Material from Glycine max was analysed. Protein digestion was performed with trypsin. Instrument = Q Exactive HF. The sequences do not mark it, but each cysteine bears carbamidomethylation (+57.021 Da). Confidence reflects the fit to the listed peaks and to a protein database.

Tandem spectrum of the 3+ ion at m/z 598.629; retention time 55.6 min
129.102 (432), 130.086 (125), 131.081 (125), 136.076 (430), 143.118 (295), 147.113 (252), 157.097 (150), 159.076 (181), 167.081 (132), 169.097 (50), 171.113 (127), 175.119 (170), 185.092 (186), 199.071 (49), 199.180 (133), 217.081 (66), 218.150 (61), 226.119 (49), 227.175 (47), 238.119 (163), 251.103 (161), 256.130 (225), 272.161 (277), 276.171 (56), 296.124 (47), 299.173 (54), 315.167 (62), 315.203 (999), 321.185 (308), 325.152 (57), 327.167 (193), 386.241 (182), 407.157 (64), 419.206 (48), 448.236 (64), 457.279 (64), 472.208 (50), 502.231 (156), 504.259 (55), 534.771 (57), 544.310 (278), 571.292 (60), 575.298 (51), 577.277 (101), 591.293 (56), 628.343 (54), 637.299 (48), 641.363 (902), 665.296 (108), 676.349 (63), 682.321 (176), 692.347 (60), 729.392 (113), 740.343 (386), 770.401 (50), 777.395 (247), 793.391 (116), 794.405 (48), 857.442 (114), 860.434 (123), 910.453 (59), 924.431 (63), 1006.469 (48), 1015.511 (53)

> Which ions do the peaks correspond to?
m/z 147.113: y1 +K
m/z 218.150: y2 +A
m/z 315.203: y3 +P
m/z 386.241: y4 +A
m/z 457.279: y5 +A
m/z 544.310: y6 +S
m/z 641.363: y7 +P
m/z 321.185: y7 2+
m/z 770.401: y8 +E
m/z 857.442: y9 +S
m/z 1015.511: y11 +SA
m/z 276.171: b2 +FK
m/z 682.321: b5 +DYQ
m/z 740.343: b14 2+
m/z 129.102: y1-H2O
m/z 130.086: y1-NH3
m/z 665.296: b5-NH3
m/z 1006.469: b9-H2O
m/z 157.097: int PS-CO
m/z 167.081: int PS-H2O
m/z 169.097: int AP
m/z 185.092: int PS
m/z 199.071: int SE-H2O
m/z 217.081: int SE
m/z 226.119: int QP
m/z 238.119: int PSA-H2O
m/z 256.130: int PSA
m/z 327.167: int PSAA
m/z 407.157: int DYQ
m/z 472.208: int PSASE
m/z 136.076: Y immonium

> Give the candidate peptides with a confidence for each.
FKDYQPSASEPSAAPAK [99%]
Looks chimeric with: SALM[Oxidation]TTATPMR [z=2] - b2 159.076, y1 175.119, b3 272.161, y4 504.259, y5 575.298, y6 676.349, y7 777.395, y8 924.431